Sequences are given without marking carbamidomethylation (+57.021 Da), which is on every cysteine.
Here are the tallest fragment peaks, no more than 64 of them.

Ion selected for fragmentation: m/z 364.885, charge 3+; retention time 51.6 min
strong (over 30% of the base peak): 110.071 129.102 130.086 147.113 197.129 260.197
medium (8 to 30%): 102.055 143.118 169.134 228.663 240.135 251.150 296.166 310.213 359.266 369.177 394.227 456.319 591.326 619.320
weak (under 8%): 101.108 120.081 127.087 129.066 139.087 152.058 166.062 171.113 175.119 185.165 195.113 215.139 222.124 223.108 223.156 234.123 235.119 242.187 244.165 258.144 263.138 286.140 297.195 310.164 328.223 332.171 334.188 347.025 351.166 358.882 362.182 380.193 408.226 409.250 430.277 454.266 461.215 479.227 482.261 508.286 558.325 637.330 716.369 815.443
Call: EKELHPVLK [99%]
Modified residues: none | Formula: C50H85N13O14 | Explained intensity: 78% | Protein: Filaggrin-2 (FLG2, Q5D862) | Organism: Homo sapiens | Precursor neutral mass: 1091.633 Da | Residues the ladder does not order: E1-K2, E3-L4
Interpreted peaks:
129.102 y1-H2O
110.071 immonium H
147.113 y1
130.086 y1-NH3
197.129 internal-PV
260.197 y2
169.134 internal-PV-CO
456.319 y4
228.663 y4++
240.135 b2-H2O
619.320 b5-H2O
102.055 a1
359.266 y3
369.177 b3-H2O
310.213 internal-PVL
251.150 internal-LH
380.193 internal-ELH
362.182 internal-ELH-H2O
358.882 precursor-H2O+++
242.187 y2-H2O
482.261 b4-H2O
310.164 b5-H2O++
223.156 internal-LH-CO
409.250 y7-H2O++
334.188 internal-HPV
815.443 b7-H2O
408.226 b7-H2O++
235.119 internal-HP
637.330 b5
297.195 y5++
258.144 b2
716.369 b6-H2O
508.286 internal-KELH
101.108 immonium K

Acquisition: Sampled organism(s): Homo sapiens. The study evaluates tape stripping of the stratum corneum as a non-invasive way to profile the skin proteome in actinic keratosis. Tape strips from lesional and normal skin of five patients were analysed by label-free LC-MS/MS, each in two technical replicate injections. The peptides result from digestion with trypsin. The mass spectrometer used was Q Exactive, with HCD as the fragmentation method.